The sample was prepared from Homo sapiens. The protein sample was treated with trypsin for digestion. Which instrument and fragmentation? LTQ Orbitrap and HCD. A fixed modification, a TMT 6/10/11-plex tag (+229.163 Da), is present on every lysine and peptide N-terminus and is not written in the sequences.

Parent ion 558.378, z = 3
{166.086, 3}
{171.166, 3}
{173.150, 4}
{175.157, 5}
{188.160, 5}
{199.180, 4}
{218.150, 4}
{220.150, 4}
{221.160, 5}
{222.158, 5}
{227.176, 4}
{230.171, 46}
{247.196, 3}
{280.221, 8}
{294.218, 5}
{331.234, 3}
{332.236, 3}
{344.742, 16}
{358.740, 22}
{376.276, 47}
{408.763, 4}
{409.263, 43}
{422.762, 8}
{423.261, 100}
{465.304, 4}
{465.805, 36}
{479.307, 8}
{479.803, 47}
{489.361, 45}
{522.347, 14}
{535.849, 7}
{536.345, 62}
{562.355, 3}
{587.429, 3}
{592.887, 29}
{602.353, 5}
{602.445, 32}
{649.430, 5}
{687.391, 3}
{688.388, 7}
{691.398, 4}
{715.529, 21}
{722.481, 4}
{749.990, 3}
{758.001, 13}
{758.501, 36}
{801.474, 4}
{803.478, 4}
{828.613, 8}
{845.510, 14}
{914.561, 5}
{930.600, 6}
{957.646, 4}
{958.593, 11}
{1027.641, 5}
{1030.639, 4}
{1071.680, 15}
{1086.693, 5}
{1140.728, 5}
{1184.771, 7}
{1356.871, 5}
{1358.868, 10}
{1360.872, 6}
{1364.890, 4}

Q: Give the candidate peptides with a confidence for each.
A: KEEILLIK
Conf.: secure

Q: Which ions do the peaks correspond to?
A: y(1) 376.276 | y(2) 489.361 | y(3) 602.445 | y(4) 715.529 | y(5) 828.613 | y(7) 1086.693 | b(1) 587.429 | b(1)++ 294.218 | b(2)++ 358.740 | b(3) 845.510 | b(3)++ 423.261 | b(4) 958.593 | b(4)++ 479.803 | b(5) 1071.680 | b(5)++ 536.345 | b(6) 1184.771 | b(6)++ 592.887 | b(7)++ 649.430 | a(4) 930.600 | internal IL-CO 199.180 | internal IL 227.176 | intact tag 230.171

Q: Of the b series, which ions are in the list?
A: b1, b2, b3, b4, b5, b6 and b7.

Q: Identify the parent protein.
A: Multifunctional protein CAD (CAD, P27708), residues 1618 to 1625.